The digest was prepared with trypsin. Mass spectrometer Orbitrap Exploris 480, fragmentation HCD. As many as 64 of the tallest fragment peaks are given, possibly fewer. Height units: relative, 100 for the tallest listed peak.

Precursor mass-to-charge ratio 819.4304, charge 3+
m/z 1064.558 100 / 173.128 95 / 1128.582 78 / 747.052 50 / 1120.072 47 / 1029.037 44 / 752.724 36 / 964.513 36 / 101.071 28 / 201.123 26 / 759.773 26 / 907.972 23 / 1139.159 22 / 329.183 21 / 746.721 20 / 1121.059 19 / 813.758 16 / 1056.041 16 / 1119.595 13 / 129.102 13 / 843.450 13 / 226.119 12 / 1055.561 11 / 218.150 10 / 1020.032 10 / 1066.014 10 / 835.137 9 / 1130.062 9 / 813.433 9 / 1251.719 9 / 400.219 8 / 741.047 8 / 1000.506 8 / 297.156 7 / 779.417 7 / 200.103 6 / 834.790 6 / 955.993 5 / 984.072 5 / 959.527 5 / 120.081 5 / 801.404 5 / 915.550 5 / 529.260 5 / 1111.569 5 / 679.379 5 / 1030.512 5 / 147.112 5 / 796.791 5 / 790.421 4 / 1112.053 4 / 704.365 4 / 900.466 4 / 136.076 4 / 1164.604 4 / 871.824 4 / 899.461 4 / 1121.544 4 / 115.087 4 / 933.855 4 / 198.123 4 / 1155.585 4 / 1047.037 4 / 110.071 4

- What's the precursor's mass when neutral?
  The expression (m/z − 1.00728) × 3 evaluates to 2455.269 Da.

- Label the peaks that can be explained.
  y(1)+ (147.112) | y(2)+ (218.150) | y(8)+ (959.527) | y(11)++ (679.379) | y(13)++ (779.417) | y(14)++ (843.450) | y(15)++ (907.972) | y(16)++ (964.513) | y(17)++ (1029.037) | y(18)++ (1064.558) | y(19)++ (1128.582) | y(19)+++ (752.724) | y(20)+++ (790.421) | b(2)+ (201.123) | b(3)+ (329.183) | b(4)+ (400.219) | b(5)+ (529.260) | b(18)++ (1055.561) | b(19)++ (1120.072) | b(20)++ (1155.585) | y(1)-H2O+ (129.102) | y(16)-NH3++ (955.993) | y(17)-H2O++ (1020.032) | y(18)-NH3++ (1056.041) | b(18)-NH3++ (1047.037) | b(19)-NH3++ (1111.569) | a(2)+ (173.128) | p-H2O+++ (813.433) | p-NH3+++ (813.758) | int(QA) (200.103) | imm(Q) (101.071)

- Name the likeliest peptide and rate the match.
  - SIQAELEQAERELAQKREEAK 0.99